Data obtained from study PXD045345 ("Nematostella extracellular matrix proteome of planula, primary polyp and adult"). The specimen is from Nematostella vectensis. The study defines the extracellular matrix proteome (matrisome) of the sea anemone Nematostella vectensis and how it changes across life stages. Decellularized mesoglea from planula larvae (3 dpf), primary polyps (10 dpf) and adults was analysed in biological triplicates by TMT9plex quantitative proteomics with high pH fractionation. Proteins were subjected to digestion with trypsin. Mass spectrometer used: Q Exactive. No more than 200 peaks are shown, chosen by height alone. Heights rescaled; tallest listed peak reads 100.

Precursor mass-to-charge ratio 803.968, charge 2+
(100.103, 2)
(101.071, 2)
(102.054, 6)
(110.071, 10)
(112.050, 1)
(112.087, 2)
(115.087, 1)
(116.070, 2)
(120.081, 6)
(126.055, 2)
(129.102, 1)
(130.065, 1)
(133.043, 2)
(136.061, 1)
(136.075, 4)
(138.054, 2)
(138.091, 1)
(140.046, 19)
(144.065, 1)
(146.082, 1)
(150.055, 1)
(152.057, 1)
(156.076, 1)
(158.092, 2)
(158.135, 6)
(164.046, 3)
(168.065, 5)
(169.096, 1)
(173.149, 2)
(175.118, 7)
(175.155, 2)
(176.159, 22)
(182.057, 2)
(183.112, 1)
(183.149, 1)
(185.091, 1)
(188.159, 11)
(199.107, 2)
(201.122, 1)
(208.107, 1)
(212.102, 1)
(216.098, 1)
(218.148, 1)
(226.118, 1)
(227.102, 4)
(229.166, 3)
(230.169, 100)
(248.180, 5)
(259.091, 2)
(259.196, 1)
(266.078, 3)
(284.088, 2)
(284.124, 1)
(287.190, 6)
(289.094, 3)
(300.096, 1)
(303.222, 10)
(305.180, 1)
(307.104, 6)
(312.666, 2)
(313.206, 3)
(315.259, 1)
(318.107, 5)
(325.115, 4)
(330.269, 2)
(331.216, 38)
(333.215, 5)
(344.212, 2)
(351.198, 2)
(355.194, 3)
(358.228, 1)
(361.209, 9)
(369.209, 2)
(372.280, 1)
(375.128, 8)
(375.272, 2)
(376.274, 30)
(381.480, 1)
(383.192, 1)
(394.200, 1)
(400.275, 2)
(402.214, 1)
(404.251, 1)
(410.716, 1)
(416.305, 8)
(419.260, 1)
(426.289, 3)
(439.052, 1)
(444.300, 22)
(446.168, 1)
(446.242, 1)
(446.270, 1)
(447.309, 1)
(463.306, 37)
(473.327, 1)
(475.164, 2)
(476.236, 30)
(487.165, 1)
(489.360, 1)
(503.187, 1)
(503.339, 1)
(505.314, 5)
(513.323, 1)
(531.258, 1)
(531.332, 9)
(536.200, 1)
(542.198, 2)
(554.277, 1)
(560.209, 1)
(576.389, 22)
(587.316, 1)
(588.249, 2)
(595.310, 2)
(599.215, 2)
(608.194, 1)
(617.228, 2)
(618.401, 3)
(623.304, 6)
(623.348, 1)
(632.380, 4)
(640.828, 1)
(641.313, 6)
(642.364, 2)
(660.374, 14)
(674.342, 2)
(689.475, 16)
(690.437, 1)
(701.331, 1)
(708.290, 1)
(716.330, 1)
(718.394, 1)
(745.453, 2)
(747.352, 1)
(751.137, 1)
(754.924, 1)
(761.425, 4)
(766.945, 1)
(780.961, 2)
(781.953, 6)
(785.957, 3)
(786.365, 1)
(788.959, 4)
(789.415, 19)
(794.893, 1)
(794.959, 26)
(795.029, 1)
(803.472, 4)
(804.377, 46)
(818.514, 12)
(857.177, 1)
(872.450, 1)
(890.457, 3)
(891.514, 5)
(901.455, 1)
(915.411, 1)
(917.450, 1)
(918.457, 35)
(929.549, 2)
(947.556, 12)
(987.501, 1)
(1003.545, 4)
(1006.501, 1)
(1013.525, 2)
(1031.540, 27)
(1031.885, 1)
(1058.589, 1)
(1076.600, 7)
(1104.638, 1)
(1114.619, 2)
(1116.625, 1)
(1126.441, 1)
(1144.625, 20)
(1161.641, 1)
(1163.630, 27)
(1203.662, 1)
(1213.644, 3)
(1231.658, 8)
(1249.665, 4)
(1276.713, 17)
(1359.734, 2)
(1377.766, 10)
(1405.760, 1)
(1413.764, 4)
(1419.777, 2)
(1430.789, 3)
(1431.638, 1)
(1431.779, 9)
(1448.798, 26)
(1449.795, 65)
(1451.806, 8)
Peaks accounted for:
102.05 imm E
183.11 IS-H2O internal
201.12 IS internal
230.17 cleaved tag
259.09 EE internal
303.22 a1
331.22 b1
376.27 y1
416.31 a2
426.29 b2-H2O
444.30 b2
463.31 y2
475.16 SEEE internal
503.34 a3
513.32 b3-H2O
531.33 b3
576.39 y3
632.38 a4
642.36 b4-H2O
660.37 b4
689.48 y4
761.43 a5
789.42 b5
794.96 precursor-H2O²⁺
818.51 y5
890.46 a6
918.46 b6
929.55 y6-H2O
947.56 y6
1003.55 a7
1013.53 b7-H2O
1031.54 b7
1058.59 y7-H2O
1076.60 y7
1116.63 a8
1144.63 b8
1163.63 y8
1203.66 a9
1213.64 b9-H2O
1231.66 b9
1276.71 y9
Leading candidate: (tmt)-TISEEELLSK(tmt)
Probability correct: 99%
Mods: a TMT 6/10/11-plex tag on the N-terminus and a TMT 6/10/11-plex tag on K10
Molecular formula: C65[13C]8H125N13[15N]2O24
Calculated mass: 1605.9231 Da
Backbone bonds with an ion: 9 of 9
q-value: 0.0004
From protein: GMP phosphodiesterase delta subunit domain-containing protein (NEMVEDRAFT_v1g179537, A7RLW3)
Taxon: Nematostella vectensis
Precursor neutral mass: 1605.921 Da
Residues the ladder does not order: none